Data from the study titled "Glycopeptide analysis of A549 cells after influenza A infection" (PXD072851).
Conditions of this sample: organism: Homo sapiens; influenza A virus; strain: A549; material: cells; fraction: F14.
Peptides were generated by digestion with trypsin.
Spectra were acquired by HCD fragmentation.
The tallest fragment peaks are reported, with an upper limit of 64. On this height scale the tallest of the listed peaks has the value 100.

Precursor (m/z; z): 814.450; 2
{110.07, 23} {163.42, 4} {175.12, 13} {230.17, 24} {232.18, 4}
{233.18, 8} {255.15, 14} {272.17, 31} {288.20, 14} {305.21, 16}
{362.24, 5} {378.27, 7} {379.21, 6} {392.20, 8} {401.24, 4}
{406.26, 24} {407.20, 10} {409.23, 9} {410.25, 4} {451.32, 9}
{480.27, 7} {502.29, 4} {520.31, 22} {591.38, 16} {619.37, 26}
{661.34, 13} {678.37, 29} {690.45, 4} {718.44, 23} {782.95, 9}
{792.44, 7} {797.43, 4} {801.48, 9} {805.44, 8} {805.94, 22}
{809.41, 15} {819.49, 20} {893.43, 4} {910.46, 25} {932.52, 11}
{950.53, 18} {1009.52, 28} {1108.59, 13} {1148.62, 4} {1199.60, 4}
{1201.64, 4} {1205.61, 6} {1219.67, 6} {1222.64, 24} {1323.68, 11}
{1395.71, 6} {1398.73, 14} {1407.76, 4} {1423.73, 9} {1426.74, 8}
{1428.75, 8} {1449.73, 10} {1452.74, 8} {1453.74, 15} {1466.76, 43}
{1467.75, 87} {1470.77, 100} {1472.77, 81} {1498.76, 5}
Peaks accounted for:
y1 +R	175.12
y2 +P	272.17
y3 +H	409.23
y4 +A	480.27
y6 +PT	678.37
y7 +M	809.41
y8 +T	910.46
y9 +V	1009.52
y10 +V	1108.59
y11 +N	1222.64
b1 +[+304.2071]-T	406.26
b2 +N	520.31
b3 +V	619.37
b4 +V	718.44
b5 +T	819.49
b6 +M	950.53
b8 +PT	1148.62
b9 +A	1219.67
y2-NH3	255.15
y3-NH3	392.20
y6-NH3	661.34
y8-NH3	893.43
y11-NH3	1205.61
b2-H2O	502.29
b5-H2O	801.48
b6-H2O	932.52
a1	378.27
a3	591.38
a4	690.45
precursor-H2O^2	805.44
precursor-NH3^2	805.94
int. PTAH	407.20
imm(H)	110.07
tag ion	305.21
Sequence: [+304.2071]-TNVVTMPTAHPR
Confidence: 0.99
Modified residues: a TMTpro tag on the N-terminus | Elemental formula: C64[13C]7H119N19[15N]2O20S | Calculated monoisotopic mass: 1626.8837 Da | Explained intensity: 50% | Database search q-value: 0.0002 | Source protein: Treacle protein (TCOF1, Q13428) | Species: Homo sapiens